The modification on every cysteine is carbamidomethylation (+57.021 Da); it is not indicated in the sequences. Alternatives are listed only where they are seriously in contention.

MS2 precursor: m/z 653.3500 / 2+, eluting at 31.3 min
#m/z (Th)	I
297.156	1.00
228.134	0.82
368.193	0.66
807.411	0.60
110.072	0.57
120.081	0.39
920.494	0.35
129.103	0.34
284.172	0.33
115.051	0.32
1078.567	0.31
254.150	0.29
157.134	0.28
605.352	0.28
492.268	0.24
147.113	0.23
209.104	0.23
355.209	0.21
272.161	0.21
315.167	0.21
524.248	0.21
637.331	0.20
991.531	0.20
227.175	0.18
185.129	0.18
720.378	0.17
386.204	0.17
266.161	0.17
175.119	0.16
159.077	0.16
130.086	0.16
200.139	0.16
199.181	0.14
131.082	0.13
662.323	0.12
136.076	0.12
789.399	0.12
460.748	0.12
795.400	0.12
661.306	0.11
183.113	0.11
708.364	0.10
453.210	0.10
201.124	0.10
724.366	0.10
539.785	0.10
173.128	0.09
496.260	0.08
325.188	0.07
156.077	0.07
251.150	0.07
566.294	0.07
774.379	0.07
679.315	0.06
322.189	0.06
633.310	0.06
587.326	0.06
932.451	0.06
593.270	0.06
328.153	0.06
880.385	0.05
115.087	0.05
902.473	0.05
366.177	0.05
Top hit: [+43.0058]-ALSALSDLHAHK [near certain, 99%]
Modifications: carbamylation on the N-terminus
Chemical formula: C56H92N18O18
Monoisotopic mass: 1304.6837 Da
Mass error: +1.3 ppm
Bond coverage: 11 of 11
Source protein: Hemoglobin subunit alpha (HBA1, P69905)
Position in protein: 80-91
Residues the ladder does not order: none
Fragment annotation: 110.07 [Imm-H], 115.05 [b1], 129.10 [y1-H2O], 130.09 [y1-NH3], 131.08 [internal SA-CO], 147.11 [y1], 157.13 [internal AL-CO], 159.08 [internal SA], 173.13 [internal LS-CO], 183.11 [internal LS-H2O], 185.13 [internal AL], 200.14 [a2], 201.12 [internal LS], 209.10 [internal HA], 228.13 [b2], 251.15 [internal LH], 254.15 [internal LSA-H2O], 266.16 [y2-H2O], 272.16 [internal LSA], 284.17 [y2], 297.16 [b3-H2O], 315.17 [b3], 322.19 [internal LHA], 355.21 [y3], 366.18 [internal DLH], 368.19 [b4-H2O], 386.20 [b4], 453.21 [internal SDLH], 460.75 [y8²⁺], 492.27 [y4], 539.79 [y10²⁺], 587.33 [y11-H2O²⁺], 605.35 [y5], 720.38 [y6], 789.40 [y7-H2O], 807.41 [y7], 920.49 [y8], 991.53 [y9], 1078.57 [y10]

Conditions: Sample from Homo sapiens. Tissue protein digested; peptides fractionated by basic reversed-phase LC into 12 fractions; label-free LC-MS/MS on Q Exactive (data-dependent acquisition), duplicate injections. Sample conditions: material: lung tissue; clinical group: adjacent non-tumor lung; method: label-free LC-MS/MS, Q Exactive, basic reversed-phase fractionation; fraction: bRPLC fraction 12. Peptides were fragmented with HCD.